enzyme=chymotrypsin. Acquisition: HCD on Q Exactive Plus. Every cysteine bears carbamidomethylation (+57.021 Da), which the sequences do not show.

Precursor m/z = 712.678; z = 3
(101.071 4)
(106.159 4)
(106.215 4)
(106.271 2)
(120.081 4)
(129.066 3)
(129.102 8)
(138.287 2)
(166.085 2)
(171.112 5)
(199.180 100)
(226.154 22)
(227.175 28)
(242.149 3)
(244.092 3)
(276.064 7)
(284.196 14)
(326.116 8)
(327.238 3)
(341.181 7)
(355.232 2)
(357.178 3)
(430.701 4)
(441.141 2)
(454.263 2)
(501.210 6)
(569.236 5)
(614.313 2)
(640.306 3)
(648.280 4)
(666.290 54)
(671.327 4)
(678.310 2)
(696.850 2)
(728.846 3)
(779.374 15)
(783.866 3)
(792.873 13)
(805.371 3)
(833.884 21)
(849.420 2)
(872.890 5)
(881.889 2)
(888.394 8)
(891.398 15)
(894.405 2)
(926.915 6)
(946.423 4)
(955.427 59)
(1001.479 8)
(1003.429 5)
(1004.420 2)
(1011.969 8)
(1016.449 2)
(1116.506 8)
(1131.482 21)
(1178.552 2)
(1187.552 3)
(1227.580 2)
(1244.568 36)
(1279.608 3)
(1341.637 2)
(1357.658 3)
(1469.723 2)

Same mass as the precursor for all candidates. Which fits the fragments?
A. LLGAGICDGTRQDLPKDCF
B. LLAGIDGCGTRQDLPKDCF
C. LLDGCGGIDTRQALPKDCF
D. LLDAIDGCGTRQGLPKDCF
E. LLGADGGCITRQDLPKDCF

Option E, LLGADGGCITRQDLPKDCF.

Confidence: firm, 99%
Interpreted peaks: [(101.07, "Imm-Q"), (120.08, "Imm-F"), (129.07, "int. GA"), (166.09, "y1"), (171.11, "int. LG"), (199.18, "a2"), (226.15, "int. PK"), (227.18, "b2"), (242.15, "int. LGA"), (244.09, "int. QD"), (276.06, "int. DC"), (284.20, "b3"), (326.12, "y2"), (327.24, "a4"), (341.18, "int. PKD"), (355.23, "b4"), (357.18, "int. QDL"), (441.14, "y3"), (454.26, "int. DLPK"), (501.21, "int. PKDC"), (569.24, "y4"), (640.31, "y10^2+"), (648.28, "y5-H2O"), (666.29, "y5"), (696.85, "y11^2+"), (779.37, "y6"), (805.37, "y13^2+"), (833.88, "y14^2+"), (891.40, "y15^2+"), (894.41, "y7"), (926.92, "y16^2+"), (946.42, "y17-H2O^2+"), (955.43, "y17^2+"), (1011.97, "y18^2+"), (1178.55, "y9"), (1279.61, "y10"), (1357.66, "b13")]